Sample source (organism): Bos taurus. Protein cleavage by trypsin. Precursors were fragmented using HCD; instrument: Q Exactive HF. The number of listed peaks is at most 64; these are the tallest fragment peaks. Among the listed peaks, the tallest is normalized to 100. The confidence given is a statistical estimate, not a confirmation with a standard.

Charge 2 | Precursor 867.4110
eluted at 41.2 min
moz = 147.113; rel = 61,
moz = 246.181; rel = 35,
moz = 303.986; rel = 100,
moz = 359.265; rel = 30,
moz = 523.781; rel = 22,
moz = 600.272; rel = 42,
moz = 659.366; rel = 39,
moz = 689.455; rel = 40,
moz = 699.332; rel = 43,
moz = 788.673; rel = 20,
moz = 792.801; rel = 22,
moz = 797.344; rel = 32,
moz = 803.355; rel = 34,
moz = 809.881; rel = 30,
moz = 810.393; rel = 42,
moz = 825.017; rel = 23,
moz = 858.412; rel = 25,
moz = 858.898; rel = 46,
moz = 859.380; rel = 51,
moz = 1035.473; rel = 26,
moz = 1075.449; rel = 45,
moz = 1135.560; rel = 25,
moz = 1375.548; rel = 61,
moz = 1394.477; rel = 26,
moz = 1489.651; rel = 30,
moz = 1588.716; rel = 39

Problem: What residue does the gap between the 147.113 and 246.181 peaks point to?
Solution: Difference 99.068, in line with valine (V) (residue mass 99.068).

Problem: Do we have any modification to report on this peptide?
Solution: Yes, report carbamidomethylation on C7 and deamidation on N9.

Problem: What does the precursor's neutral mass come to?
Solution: M = (m/z − 1.00728) × 2 = 1732.807 Da.

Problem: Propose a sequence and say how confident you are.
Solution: DRVNDVC[Carbamidomethyl]TN[Deamidated]GQDLVK (prob. 0.99)

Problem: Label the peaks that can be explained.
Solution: 147.11 is y1; 1375.55 is b12; 859.38 is b7; 858.90 is precursor-NH3++; 1075.45 is b9; 699.33 is b6; 600.27 is b5; 659.37 is y6; 246.18 is y2; 359.27 is y3; 1035.47 is y9

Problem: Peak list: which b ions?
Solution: b5, b6, b7, b9 and b12.

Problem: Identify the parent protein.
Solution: Spectrin alpha chain, non-erythrocytic 1 (SPTAN1, A0A3Q1N827), residues 1929 to 1943.